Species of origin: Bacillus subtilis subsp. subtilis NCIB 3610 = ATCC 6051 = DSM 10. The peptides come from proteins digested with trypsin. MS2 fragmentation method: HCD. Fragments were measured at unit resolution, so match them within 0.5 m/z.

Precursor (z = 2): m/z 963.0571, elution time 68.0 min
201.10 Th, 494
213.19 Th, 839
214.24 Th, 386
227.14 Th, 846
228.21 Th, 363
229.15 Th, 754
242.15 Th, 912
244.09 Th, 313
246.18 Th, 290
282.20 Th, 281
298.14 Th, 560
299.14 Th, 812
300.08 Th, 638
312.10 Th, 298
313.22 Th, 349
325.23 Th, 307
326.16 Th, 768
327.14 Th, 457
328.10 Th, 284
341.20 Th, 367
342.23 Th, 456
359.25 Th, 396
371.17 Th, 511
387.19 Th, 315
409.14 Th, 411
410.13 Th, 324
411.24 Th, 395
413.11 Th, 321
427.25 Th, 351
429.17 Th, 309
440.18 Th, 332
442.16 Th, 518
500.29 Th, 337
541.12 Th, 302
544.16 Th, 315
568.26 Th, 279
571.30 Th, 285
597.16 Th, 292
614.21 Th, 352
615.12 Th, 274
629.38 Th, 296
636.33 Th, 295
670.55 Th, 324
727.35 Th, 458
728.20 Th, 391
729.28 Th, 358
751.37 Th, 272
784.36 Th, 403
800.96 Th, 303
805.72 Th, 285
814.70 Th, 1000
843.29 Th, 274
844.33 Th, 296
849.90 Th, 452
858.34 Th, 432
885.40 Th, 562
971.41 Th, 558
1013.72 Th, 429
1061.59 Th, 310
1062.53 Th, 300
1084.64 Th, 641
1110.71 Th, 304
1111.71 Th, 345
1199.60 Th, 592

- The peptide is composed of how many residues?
  The peptide is 17 residues long.

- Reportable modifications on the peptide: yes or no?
  No, nothing to report.

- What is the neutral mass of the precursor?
  1924.100 Da, i.e. (m/z − 1.00728) × 2.

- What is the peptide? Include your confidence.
  IIAPMLSDILEEQILVK (99%)

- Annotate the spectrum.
  246.18: y2, 359.25: y3, 858.34: y7, 971.41: y8, 1084.64: y9, 1199.60: y10, 849.90: y15^2, 227.14: b2, 298.14: b3, 341.20: y3-18

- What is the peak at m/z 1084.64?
  Identity of m/z 1084.64: y9 - the last 9 residues (ILEEQILVK), charge 1+.

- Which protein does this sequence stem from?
  Stage II sporulation protein E (spoIIE, P37475), residues 553 to 569.

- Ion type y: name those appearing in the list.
  y2, y3, y7, y8, y9, y10 and y15.